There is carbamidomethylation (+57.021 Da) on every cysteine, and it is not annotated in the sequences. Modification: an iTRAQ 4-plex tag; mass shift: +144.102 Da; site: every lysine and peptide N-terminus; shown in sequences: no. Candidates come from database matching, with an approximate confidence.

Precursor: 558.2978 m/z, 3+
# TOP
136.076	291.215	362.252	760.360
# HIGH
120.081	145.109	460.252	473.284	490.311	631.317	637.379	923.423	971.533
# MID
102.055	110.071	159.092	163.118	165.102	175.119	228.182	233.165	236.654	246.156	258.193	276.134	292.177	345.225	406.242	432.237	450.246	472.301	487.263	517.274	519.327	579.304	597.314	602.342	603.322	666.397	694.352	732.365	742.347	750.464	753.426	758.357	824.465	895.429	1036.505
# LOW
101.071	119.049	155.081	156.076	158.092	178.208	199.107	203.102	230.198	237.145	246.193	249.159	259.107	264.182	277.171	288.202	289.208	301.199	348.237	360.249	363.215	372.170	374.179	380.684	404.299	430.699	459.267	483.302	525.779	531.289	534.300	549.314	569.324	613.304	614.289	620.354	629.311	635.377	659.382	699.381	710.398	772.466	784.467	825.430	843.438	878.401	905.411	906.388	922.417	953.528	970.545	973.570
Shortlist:
  LSDGNEYLFQAK - 99%
Molecular formula: C70[13C]6H117N17[15N]2O23; Theoretical neutral mass: 1671.8712 Da; Error: +0.2 ppm; Matched intensity: 72%; Backbone bonds with an ion: 11 of 11; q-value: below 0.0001; From protein: Spectrin beta chain, non-erythrocytic 1 (Sptbn1, Q62261); Position in protein: 2278-2289; Protein's organism: Mus musculus; Residues whose order the peaks leave open: none
Explained peaks:
* 291.215 = y1
* 362.252 = y2
* 490.311 = y3
* 637.379 = y4
* 750.464 = y5
* 258.193 = b1
* 345.225 = b2
* 460.252 = b3
* 517.274 = b4
* 631.317 = b5
* 760.360 = b6
* 923.423 = b7
* 1036.505 = b8
* 472.301 = y3-H2O
* 473.284 = y3-NH3
* 237.145 = y3-NH3^2+
* 620.354 = y4-NH3
* 613.304 = b5-H2O
* 614.289 = b5-NH3
* 742.347 = b6-H2O
* 905.411 = b7-H2O
* 906.388 = b7-NH3
* 230.198 = a1
* 603.322 = a5
* 732.365 = a6
* 895.429 = a7
* 276.134 = internal FQ
* 101.071 = imm(Q)
* 102.055 = imm(E)
* 120.081 = imm(F)
* 136.076 = imm(Y)
* 145.109 = whole tag

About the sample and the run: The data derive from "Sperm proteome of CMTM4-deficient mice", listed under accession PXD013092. Taxon: Mus musculus. Experimental condition: material: sperm; itraq mix: Cmtm4 knockout and wild type. Digestion of the proteins employed trypsin. The spectra were recorded on Q Exactive.